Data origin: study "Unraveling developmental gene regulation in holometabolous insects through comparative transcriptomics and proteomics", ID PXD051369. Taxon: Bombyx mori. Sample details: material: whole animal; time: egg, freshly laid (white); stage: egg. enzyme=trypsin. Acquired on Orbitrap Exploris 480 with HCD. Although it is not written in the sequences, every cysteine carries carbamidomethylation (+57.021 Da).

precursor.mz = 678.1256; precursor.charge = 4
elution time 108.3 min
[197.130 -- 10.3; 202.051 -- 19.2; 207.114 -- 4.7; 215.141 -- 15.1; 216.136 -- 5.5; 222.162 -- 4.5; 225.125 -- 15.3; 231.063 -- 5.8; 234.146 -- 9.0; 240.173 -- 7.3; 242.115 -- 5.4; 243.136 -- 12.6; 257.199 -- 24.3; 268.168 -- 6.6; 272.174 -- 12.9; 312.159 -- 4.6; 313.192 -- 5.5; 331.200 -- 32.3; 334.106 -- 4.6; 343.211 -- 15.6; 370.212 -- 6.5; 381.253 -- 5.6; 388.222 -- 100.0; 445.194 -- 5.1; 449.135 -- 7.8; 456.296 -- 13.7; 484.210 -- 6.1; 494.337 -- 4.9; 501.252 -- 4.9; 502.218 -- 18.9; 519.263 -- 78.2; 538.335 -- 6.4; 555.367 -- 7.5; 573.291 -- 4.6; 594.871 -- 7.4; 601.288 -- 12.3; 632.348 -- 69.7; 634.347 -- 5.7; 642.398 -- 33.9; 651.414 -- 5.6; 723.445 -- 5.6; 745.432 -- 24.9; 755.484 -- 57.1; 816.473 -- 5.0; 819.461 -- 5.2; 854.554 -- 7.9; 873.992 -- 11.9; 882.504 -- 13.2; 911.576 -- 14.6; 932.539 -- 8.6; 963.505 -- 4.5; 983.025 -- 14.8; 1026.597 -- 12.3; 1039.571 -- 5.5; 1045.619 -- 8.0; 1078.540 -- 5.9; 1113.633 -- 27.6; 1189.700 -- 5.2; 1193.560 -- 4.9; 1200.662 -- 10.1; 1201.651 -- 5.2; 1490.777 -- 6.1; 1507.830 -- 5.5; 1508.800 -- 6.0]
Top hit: KKPVALLMHGLLGSADDW(diox)LLMGPSK (90%)
Chemical formula: C122H201N31O34S2
Monoisotopic mass: 2708.4394 Da
Share of listed intensity explained: 55%
Bonds covered: 14 of 24
From protein: Egg-specific protein (693022, Q17219)
Order taken from the database: P3-G10, G13-S14, S24-K25
Fragment assignments: 234.146 y2, 331.200 y3, 388.222 y4, 519.263 y5, 632.348 y6, 745.432 y7, 963.505 y8, 1078.540 y9, 1193.560 y10, 257.199 b2, 538.335 b10++, 594.871 b11++, 651.414 b12++, 723.445 b14++, 816.473 b16++, 873.992 b17++, 983.025 b18++, 1039.571 b19++, 216.136 y2-H2O, 313.192 y3-H2O, 370.212 y4-H2O, 501.252 y5-H2O, 240.173 b2-NH3, 197.130 internal-PV, 231.063 internal-DD, 242.115 internal-GPS, 268.168 internal-PVA, 334.106 internal-DW(diox), 381.253 internal-PVAL, 449.135 internal-DDW(diox), 494.337 internal-PVALL